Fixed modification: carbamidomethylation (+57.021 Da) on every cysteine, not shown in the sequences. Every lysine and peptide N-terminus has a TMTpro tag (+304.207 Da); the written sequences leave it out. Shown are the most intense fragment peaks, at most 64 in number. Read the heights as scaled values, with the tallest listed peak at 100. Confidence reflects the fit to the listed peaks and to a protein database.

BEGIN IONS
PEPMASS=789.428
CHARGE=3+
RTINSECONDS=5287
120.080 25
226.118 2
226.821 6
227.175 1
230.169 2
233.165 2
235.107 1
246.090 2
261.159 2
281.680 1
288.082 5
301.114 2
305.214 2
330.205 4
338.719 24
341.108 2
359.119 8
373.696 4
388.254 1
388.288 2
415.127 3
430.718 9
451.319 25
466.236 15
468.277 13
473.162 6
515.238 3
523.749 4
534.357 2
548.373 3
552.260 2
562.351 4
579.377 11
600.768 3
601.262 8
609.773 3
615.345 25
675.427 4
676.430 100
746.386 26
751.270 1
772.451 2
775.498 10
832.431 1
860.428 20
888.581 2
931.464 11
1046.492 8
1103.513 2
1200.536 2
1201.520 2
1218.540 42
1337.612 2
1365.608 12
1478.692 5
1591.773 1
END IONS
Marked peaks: y1+ +K 451.319 | y2+ +Q 579.377 | y3+ +P 676.430 | y3++ 338.719 | y4+ +V 775.498 | y4++ 388.254 | y5+ +L 888.581 | b1+ +Y 468.277 | b2+ +F 615.345 | b3+ +M 746.386 | b4+ +N 860.428 | b5+ +A 931.464 | b6+ +D 1046.492 | b7+ +G 1103.513 | b8+ +D 1218.540 | b9+ +F 1365.608 | b10+ +L 1478.692 | b11+ +L 1591.773 | y2-NH3+ 562.351 | y2-NH3++ 281.680 | y3-NH3++ 330.205 | b8-H2O+ 1200.536 | b8-NH3+ 1201.520 | a4+ 832.431 | a9+ 1337.612 | int(PQ) 226.118 | int(LL) 227.175 | int(FL-CO) 233.165 | int(MN) 246.090 | int(FL) 261.159 | int(DGD) 288.082 | int(NAD) 301.114 | int(ADGD) 359.119 | imm(F) 120.080 | intact tag 305.214
Sequences that fit:
  YFMNADGDFLLVPQK | 99%
Elemental formula: C98[13C]14H170N20[15N]4O29S | Intensity explained: 83% | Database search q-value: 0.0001 | Protein: Homogentisate 1,2-dioxygenase (hmgA, Q6MIH3) | Location: 152-166 | Taxon: Bdellovibrio bacteriovorus | Observed mass: 2365.262 Da | Residues whose order the peaks leave open: none

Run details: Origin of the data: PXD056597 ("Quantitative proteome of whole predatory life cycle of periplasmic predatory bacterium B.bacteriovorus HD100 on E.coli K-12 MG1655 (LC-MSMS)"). Sample from Bdellovibrio bacteriovorus HD100. Recorded for this sample: strain: HD100 and K-12 MG1655; material: cell pellet; genotype: wild type; medium: Ca/HEPES buffer. Enzymatic digestion was performed using trypsin. MS used: Orbitrap Fusion Lumos.